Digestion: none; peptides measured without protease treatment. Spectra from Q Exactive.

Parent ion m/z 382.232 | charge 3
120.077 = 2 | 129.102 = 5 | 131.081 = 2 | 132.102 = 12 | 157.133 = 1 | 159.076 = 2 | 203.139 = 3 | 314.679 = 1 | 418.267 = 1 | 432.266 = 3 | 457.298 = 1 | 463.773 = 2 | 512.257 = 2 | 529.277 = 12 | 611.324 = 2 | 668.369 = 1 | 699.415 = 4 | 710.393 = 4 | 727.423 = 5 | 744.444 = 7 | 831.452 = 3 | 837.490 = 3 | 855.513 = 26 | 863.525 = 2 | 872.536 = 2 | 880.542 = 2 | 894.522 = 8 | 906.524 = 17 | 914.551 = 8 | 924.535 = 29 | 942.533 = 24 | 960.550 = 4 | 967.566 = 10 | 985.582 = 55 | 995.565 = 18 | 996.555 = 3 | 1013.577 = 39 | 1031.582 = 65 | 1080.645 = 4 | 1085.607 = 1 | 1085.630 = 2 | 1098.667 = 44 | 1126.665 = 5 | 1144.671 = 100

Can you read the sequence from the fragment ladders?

At charge 3+, a precursor m/z of 382.232 gives a neutral mass of 1143.674 Da.

y ions, from the C-terminus, starting at water plus a proton (19.018):
y1 132.102: +113.084 = L/I
y2 203.139: +71.037 = A
y4 418.267: +215.128 = possibly K + S
Remainder from the last y ion to MH+: 726.41 = a gap that this step does not resolve

b series from the N-terminal end, starting value H+ (1.007):
b ion 529.277: +528.270 = a gap that this step does not resolve
b ion 727.423: +198.146 = tentatively V + V
b ion 855.513: +128.090 = K
b ion 942.533: +87.020 = S
b ion 1013.577: +71.044 = A
Final b -> MH+ less water: 113.09 = L/I

The steps fix [gap 528.270][gap 198.146]KSAL, where a mass stands for residues that they leave open. L is written for L/I.

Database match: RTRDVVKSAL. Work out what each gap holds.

528.270 Da is RTRD, whose residues add up to 528.277.
198.146 Da is VV, whose residues add up to 198.137.
Calculated mass 1143.672 Da; observed 1143.674 Da.

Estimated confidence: secure
Assigned peaks: 1144.671 = parent, 985.582 = a9, 1013.577 = b9, 924.535 = b8-H2O, 855.513 = b7, 942.533 = b8, 995.565 = b9-H2O, 529.277 = b4, 132.102 = y1, 914.551 = a8, 727.423 = b6, 710.393 = b6-NH3, 203.139 = y2, 996.555 = b9-NH3, 837.490 = b7-H2O, 512.257 = b4-NH3, 611.324 = b5-NH3, 314.679 = b5^2, 418.267 = y4